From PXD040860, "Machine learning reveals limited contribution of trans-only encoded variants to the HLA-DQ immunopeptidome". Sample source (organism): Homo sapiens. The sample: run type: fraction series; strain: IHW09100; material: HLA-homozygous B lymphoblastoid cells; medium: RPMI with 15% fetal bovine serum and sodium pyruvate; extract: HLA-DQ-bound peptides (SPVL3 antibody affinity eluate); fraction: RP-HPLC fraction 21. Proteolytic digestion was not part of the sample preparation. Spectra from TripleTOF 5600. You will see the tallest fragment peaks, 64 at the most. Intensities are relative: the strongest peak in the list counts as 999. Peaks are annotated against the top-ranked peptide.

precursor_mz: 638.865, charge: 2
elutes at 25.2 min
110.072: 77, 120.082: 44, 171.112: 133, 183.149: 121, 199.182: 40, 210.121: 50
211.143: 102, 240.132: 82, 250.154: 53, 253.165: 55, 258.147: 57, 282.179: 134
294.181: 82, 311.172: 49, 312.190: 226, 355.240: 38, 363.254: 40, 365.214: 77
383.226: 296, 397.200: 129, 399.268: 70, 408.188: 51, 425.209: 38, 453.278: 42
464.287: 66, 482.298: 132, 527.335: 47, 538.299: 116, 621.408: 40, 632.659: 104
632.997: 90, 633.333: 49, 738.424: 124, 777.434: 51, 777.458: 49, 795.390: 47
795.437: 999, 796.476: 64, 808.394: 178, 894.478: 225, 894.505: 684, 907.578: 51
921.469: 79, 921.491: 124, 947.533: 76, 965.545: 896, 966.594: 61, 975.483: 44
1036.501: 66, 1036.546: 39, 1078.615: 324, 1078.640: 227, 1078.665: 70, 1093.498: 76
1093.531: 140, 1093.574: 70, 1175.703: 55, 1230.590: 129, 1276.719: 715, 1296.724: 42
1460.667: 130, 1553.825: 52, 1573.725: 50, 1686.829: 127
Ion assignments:
* 171.112 = a2+
* 183.149 = int PI-CO
* 211.143 = int PI
* 240.132 = int VGT-H2O
* 258.147 = int VGT
* 282.179 = int PIA
* 294.181 = b3-H2O+
* 312.190 = b3+
* 355.240 = a4+
* 365.214 = b4-H2O+
* 383.226 = b4+
* 408.188 = y3-NH3+
* 425.209 = y3+
* 464.287 = b5-H2O+
* 482.298 = b5+
* 538.299 = y4+
* 738.424 = y6+
* 777.434 = y7-H2O+
* 795.437 = y7+
* 894.505 = y8+
* 947.533 = y9-H2O+
* 965.545 = y9+
* 1078.615 = y10+
* 1175.703 = y11+
* 1276.719 = precursor+
Best candidate: TPIAVGTVIRYS
Est. probability: 99%
PTMs: none
Formula: C58H97N15O17
Explained intensity: 65%
Organism: Homo sapiens
Residues the ladder does not order: T7-V8, R10-S12